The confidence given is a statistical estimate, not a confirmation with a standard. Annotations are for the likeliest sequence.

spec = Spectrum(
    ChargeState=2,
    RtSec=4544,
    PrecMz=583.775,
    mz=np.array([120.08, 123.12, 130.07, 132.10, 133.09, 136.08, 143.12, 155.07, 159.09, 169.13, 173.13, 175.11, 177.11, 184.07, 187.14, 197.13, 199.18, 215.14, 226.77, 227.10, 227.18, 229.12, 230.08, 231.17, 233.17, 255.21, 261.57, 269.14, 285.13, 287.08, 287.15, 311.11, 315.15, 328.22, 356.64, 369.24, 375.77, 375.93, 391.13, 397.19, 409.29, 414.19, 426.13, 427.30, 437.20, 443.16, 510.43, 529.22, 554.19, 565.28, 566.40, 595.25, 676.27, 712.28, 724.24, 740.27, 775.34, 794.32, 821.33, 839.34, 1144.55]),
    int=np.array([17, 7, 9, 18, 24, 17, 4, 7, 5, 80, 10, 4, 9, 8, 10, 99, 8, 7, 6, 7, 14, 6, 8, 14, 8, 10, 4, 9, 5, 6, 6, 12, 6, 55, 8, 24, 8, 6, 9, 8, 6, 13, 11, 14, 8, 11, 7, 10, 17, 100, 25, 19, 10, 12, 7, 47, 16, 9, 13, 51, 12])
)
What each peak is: 132.10 is y1 | 231.17 is y2 | 328.22 is y3 | 311.11 is b2 | 426.13 is b3 | 554.19 is b4 | 740.27 is b5 | 839.34 is b6 | 676.27 is b5-CH4SO | 775.34 is b6-CH4SO | 821.33 is b6-H2O | 712.28 is a5 | 391.13 is M[+15.9949]DQ internal | 136.08 is imm Y | 159.09 is imm W
Proposed peptides:
1. YM[+15.9949]DQWVPVI | 0.99
PTMs: oxidation on M2 | Formula: C55H79N11O15S | Matched intensity: 31% | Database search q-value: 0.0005 | Taxon: Homo sapiens | Precursor neutral mass: 1165.535 Da | Residues the ladder does not order: Y1-M2

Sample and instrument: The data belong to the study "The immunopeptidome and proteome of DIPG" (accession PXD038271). Origin (species): Homo sapiens. Sample details: strain: SU-DIPG35; material: cultured cells; health: diffuse intrinsic pontine glioma; medium: tumor stem medium; extract: HLA-A2 peptide pull-down (BB7.2); method: Q Exactive Plus, nanoLC-MS/MS DDA. Take into account that no protease digestion was applied to these peptides.